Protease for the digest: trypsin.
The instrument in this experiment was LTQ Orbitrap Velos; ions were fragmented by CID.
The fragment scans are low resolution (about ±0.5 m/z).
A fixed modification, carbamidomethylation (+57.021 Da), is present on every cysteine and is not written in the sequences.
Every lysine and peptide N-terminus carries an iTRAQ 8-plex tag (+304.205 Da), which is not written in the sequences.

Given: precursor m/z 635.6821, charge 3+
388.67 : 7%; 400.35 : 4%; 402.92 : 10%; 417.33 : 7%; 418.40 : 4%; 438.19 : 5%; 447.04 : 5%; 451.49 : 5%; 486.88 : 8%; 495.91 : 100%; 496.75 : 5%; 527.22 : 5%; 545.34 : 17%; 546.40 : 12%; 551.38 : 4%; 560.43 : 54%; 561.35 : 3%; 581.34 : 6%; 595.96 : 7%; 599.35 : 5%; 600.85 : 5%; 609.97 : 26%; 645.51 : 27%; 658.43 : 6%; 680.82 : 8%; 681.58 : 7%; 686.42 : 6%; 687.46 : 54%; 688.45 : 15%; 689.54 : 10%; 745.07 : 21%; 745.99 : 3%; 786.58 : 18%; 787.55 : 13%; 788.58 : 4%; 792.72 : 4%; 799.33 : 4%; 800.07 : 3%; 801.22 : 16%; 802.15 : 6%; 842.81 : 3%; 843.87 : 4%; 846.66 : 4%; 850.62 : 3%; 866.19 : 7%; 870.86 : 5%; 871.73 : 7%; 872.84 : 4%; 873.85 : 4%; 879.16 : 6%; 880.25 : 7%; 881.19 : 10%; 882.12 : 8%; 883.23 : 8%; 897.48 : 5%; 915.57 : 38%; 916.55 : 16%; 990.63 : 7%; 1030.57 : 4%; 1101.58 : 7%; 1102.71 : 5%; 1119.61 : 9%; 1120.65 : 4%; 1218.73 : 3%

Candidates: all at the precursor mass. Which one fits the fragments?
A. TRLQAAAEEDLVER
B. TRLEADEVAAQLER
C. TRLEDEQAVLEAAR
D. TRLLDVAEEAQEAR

Final answer: B, TRLEADEVAAQLER. b and y ions matched to peaks: 6 for A, 21 for B, 5 for C and 2 for D.

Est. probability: 0.99
Assignments:
| m/z | ion |
|---|---|
| 417.33 | y3 |
| 545.34 | y4 |
| 687.46 | y6 |
| 915.57 | y8 |
| 1030.57 | y9 |
| 1101.58 | y10 |
| 402.92 | b4^2 |
| 990.63 | b6 |
| 495.91 | b6^2 |
| 1119.61 | b7 |
| 560.43 | b7^2 |
| 1218.73 | b8 |
| 609.97 | b8^2 |
| 645.51 | b9^2 |
| 680.82 | b10^2 |
| 745.07 | b11^2 |
| 866.19 | b13^2 |
| 599.35 | y5-17 |
| 786.58 | y7 or b4-18 |
| 688.45 | y6 isotope |
| 916.55 | y8 isotope |
| 1102.71 | y10 isotope |
| 1120.65 | b7 isotope |